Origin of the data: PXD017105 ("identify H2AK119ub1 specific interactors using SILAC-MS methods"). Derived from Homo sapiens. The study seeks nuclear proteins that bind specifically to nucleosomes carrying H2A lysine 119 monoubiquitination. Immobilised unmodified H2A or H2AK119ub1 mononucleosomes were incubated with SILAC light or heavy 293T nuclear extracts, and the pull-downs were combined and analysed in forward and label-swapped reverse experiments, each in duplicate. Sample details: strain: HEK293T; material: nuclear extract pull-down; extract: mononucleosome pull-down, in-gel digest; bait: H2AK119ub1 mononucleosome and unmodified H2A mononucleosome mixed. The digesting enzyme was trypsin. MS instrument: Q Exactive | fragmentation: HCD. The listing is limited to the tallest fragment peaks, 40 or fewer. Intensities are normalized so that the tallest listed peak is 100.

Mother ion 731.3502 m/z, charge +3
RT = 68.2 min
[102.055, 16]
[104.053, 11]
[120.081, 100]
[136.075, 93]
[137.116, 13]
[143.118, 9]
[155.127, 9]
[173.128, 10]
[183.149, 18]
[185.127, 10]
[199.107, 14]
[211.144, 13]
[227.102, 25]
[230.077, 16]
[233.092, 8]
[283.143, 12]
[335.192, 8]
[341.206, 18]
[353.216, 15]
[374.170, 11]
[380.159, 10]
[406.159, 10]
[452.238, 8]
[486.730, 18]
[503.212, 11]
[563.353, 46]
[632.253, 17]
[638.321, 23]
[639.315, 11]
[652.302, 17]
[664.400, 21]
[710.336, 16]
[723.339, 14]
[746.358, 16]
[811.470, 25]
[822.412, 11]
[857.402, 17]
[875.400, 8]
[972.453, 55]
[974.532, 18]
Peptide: NK(+8)QEMAFYSLPEFEEWK(+8) (90%)
Molecular formula: C89[13C]12H142N18[15N]4O30S; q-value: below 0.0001; Source protein: DNA topoisomerase 2-alpha (TOP2A, P11388); Location: 583-599; Precursor neutral mass: 2191.029 Da
Annotated peaks: 102.055 imm(E); 104.053 imm(M); 120.081 imm(F); 136.075 imm(Y); 137.116 y1-H2O; 155.127 y1; 183.149 internal LP-CO; 199.107 internal PE-CO; 211.144 internal LP; 227.102 internal PE; 341.206 y2; 374.170 internal PEF; 406.159 internal EFE; 452.238 y3-H2O; 486.730 y7 2+; 503.212 internal PEFE; 632.253 internal PEFEE; 710.336 b6; 746.358 y5; 857.402 b7; 875.400 y6; 972.453 y7